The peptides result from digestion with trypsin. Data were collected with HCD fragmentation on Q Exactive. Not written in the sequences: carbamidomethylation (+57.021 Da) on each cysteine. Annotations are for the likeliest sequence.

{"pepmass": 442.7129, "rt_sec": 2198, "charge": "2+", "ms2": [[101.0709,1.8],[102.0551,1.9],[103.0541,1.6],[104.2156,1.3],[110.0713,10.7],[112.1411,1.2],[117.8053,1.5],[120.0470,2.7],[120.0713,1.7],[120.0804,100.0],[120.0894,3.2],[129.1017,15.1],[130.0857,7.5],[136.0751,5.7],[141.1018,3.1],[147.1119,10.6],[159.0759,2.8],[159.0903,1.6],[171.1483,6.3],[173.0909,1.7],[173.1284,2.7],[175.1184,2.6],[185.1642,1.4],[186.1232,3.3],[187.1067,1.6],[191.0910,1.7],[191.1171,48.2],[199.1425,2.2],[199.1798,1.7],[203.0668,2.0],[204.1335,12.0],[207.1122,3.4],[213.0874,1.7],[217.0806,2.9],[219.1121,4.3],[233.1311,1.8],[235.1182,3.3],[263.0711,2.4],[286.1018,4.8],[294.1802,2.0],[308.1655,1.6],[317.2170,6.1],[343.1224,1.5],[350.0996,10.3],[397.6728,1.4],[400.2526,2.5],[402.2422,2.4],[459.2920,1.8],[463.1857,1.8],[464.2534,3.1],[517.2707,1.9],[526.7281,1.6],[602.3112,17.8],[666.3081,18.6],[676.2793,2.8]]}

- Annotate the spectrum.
  147.1119 -> y1; 204.1335 -> y2; 317.2170 -> y3; 464.2534 -> y4; 666.3081 -> y6; 219.1121 -> b2; 129.1017 -> y1-H2O; 130.0857 -> y1-NH3; 186.1232 -> y2-H2O; 187.1067 -> y2-NH3; 400.2526 -> y4-CH4SO; 602.3112 -> y6-CH4SO; 191.1171 -> a2; 203.0668 -> SD internal; 263.0711 -> DM(ox) internal; 350.0996 -> SDM(ox) internal; 463.1857 -> SDM(ox)I internal; 120.0804 -> imm(F)

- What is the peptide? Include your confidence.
  AFSDM(ox)IGK
Match confidence: very high

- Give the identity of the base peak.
  At m/z 120.0804 the ion is imm(F), which denotes the immonium ion of phenylalanine.

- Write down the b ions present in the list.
  b2.

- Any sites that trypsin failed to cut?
  No missed cleavages.

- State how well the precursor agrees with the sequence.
  Calculated m/z 442.7128 implies an error of +0.3 ppm.